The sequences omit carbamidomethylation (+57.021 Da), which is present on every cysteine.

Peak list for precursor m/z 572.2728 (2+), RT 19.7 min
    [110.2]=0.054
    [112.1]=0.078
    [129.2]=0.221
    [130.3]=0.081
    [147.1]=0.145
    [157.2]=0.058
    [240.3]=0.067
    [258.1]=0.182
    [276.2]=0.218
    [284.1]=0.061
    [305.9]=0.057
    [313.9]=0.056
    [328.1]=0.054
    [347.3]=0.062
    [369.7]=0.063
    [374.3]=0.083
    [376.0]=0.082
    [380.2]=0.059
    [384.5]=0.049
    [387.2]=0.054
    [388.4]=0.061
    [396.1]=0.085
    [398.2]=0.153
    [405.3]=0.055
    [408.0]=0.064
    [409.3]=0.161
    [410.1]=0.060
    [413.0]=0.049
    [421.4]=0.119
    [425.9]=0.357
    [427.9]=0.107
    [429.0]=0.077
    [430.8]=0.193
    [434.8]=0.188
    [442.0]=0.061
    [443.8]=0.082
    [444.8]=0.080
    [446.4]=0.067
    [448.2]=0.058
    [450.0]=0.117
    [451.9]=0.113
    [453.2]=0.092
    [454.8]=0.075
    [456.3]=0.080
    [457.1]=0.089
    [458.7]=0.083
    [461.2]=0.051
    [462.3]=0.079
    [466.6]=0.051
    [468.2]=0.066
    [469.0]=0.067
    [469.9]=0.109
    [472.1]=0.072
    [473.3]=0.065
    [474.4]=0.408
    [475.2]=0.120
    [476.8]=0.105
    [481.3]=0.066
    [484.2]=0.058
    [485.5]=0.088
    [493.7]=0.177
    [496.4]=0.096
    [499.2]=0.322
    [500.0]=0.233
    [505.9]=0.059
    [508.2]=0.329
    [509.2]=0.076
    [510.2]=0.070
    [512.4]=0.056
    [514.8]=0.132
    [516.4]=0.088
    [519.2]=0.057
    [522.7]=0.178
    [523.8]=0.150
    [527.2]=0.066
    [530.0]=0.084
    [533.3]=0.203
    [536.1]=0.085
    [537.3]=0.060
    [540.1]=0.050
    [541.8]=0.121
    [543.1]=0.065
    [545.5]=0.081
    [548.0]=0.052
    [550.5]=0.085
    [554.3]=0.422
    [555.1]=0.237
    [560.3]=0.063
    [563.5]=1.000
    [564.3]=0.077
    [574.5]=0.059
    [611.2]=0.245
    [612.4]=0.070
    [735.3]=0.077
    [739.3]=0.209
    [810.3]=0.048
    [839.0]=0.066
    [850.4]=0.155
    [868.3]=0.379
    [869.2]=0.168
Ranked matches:
- RHDSDKEEK (prob. 0.99)
Calculated monoisotopic mass: 1142.5316 Da; Intensity explained: 36%; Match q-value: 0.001
Marked peaks:
110.2: Imm-H
129.2: a1+
147.1: y1+
258.1: y2-H2O+ or y4-H2O++
276.2: y2+ or b2-H2O+
387.2: y3-H2O+
405.3: y3+
409.3: b3+
410.1: b3+ 13C
425.9: y7++
468.2: a4+
499.2: b8++
533.3: y4+
563.5: precursor-H2O++
611.2: b5+
612.4: b5+ 13C
735.3: y6+
739.3: b6+
850.4: y7+
868.3: b7+
869.2: b7+ 13C

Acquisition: Proteolysis was carried out with trypsin. MS2 fragmentation method: HCD. Fragment m/z values are accurate only to about 0.5.